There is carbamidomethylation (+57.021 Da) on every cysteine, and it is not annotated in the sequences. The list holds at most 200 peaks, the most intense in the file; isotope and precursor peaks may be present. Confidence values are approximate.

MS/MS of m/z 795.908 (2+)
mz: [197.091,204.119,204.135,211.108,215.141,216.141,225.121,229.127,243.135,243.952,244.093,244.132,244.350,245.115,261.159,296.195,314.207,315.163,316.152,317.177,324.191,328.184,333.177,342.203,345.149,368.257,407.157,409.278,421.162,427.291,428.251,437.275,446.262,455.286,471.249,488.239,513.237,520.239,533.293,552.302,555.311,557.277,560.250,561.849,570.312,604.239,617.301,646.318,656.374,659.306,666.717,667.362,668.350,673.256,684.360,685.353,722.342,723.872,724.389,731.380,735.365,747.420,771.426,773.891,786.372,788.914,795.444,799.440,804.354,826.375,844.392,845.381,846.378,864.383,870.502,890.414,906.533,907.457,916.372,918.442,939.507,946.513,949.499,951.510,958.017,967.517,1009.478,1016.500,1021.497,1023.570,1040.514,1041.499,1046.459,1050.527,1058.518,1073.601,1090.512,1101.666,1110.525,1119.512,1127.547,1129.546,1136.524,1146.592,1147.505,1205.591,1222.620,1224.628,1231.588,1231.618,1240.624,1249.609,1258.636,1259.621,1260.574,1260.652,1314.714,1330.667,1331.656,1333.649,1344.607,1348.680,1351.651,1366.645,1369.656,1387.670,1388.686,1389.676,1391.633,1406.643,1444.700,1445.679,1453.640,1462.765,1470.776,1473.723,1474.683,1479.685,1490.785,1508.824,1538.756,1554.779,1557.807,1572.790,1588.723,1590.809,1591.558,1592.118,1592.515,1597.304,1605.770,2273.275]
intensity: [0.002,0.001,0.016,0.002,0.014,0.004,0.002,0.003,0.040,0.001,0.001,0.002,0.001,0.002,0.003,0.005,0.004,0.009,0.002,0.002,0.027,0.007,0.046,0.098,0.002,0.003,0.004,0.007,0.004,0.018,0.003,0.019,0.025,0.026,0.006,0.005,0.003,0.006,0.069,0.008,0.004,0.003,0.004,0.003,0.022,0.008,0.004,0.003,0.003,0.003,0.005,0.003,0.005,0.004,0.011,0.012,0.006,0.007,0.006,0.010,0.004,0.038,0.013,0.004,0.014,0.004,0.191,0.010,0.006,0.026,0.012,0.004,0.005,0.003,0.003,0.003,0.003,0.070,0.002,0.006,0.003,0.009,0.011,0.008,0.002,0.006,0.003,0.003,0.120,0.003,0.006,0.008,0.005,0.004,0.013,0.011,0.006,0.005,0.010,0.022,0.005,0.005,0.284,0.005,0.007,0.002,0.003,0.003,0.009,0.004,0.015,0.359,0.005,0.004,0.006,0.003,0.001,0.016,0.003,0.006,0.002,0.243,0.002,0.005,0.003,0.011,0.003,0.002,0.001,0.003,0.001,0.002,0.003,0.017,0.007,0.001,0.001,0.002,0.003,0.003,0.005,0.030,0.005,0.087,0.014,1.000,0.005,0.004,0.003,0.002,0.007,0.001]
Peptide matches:
1. ELVLDNCK(hib)SIEGK 0.90
PTMs: hydroxyisobutyrylation on K8; Formula: C67H115N17O25S; Share of listed intensity explained: 77%; Protein: Acidic leucine-rich nuclear phosphoprotein 32 family member A (Anp32a, O35381); Organism: Mus musculus; Measured neutral mass: 1589.801 Da
Fragment annotation: 204.135 y2, 215.141 a2, 225.121 b2-H2O, 243.135 b2, 314.207 a3, 315.163 y3-H2O, 316.152 y3-NH3, 324.191 b3-H2O, 328.184 int(VLD), 333.177 y3, 342.203 b3, 427.291 a4, 428.251 y4-H2O, 437.275 b4-H2O, 446.262 y4, 455.286 b4, 533.293 y5, 552.302 b5-H2O, 560.250 y9-NH3^2, 570.312 b5, 604.239 int(DNCK(hib)), 684.360 b6, 731.380 y12^2, 747.420 y6, 826.375 b7-H2O, 844.392 b7, 907.457 y7, 1021.497 y8, 1040.514 b8-H2O, 1041.499 b8-NH3, 1058.518 b8, 1127.547 b9-H2O, 1136.524 y9, 1231.588 y10-H2O, 1240.624 b10-H2O, 1249.609 y10, 1258.636 b10, 1330.667 y11-H2O, 1348.680 y11, 1369.656 b11-H2O, 1387.670 b11, 1444.700 b12, 1590.809 precursor

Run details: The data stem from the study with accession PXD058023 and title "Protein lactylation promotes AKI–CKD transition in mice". organism=Mus musculus. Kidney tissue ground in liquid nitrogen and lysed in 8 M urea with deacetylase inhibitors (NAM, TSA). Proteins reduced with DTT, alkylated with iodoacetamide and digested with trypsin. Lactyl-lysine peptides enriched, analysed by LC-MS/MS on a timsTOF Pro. Sample conditions: material: kidney. Digest: trypsin. What were the spectra measured on? timsTOF Pro. Fragment m/z values are singly charged equivalents where a charge could be assigned, and as recorded otherwise.